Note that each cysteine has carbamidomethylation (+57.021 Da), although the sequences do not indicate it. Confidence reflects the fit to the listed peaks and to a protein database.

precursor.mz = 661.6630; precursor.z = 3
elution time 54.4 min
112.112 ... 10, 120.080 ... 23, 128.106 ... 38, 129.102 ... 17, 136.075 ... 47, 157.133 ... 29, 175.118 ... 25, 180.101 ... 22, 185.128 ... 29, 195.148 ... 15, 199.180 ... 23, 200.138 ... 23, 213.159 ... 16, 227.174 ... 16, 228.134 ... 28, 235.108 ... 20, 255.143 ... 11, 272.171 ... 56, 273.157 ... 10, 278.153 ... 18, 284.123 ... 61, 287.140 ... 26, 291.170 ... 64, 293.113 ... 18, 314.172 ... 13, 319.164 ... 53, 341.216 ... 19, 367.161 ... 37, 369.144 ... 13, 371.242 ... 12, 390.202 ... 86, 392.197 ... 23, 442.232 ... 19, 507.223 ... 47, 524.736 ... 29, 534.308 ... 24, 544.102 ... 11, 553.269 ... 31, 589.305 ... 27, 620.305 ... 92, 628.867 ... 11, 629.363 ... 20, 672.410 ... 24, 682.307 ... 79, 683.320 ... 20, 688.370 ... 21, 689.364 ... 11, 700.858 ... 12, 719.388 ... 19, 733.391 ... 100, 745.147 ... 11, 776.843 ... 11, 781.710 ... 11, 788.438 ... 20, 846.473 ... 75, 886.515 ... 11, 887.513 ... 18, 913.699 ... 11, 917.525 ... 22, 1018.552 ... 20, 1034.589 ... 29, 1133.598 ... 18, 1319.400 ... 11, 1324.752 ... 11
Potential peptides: {"(+42.01)-LYAYEPADTALLLDNMK": 0.99}
Elemental formula: C90H139N19O29S
Precursor mass error: -1.8 ppm
Protein: Anterior gradient protein 2 homolog (AGR2, O95994)
Location: 149-165
Observed mass: 1981.967 Da
Residues whose order the peaks leave open: L1-Y2, P6-D8, T9-A10, M16-K17
Assignments: y2 at 278.153 | y3 at 392.197 | y4 at 507.223 | y5 at 620.305 | y6 at 733.391 | y7 at 846.473 | y9 at 1018.552 | b2 at 319.164 | b3 at 390.202 | b4 at 553.269 | b5 at 682.307 | y1-H2O at 129.102 | a1 at 128.106 | a2 at 291.170 | int. AL-CO at 157.133 | int. AL at 185.128 | int. LL-CO at 199.180 | int. LL at 227.174 | int. YA at 235.108 | int. PAD at 284.123 | int. YE at 293.113 | immonium Y at 136.075

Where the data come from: Source species: Homo sapiens. The enzyme used for digestion was trypsin. Precursors were fragmented using HCD.